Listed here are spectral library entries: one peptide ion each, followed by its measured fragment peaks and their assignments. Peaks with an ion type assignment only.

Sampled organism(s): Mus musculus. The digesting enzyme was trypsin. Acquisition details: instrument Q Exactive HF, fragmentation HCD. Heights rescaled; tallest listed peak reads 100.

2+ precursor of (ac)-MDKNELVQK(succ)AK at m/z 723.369
    129.102[100] <y1-H2O>
    244.129[37] <internal DK>
    218.150[27] <y2>
    147.113[26] <y1>
    673.384[23] <y5>
    446.262[23] <y3>
    1029.560[22] <y8>
    574.317[18] <y4>
    174.058[17] <b1>
    146.063[16] <a1>
    357.176[16] <internal QK(succ)>
    786.473[14] <y6>
    130.087[14] <y1-NH3>
    915.515[13] <y7>
    557.293[12] <y4-NH3>
    514.198[11] <b4-NH3>
    104.053[10] <Imm-M>
    660.268[8] <b5>
    513.211[8] <b4-H2O>
    556.306[7] <y4-H2O>
    201.123[7] <y2-NH3>
    579.331[7] <y9++>
    456.242[7] <internal VQK(succ)>
    714.861[6] <p-NH3++>
    531.224[5] <b4>
    244.094[5] <internal NE>
    200.140[5] <y2-H2O>
    358.172[4] <internal DKN>
    300.156[4] <internal K(succ)A>
    636.843[4] <y10++>
    101.071[4] <Imm-Q>
    289.084[4] <b2>
    1000.474[4] <b8>
    399.169[4] <b3-H2O>
    417.182[3] <b3>
    773.354[3] <b6>
    1012.531[3] <y8-NH3>
    643.243[3] <b5-NH3>
    372.190[3] <internal KNE>
Estimated probability: 99%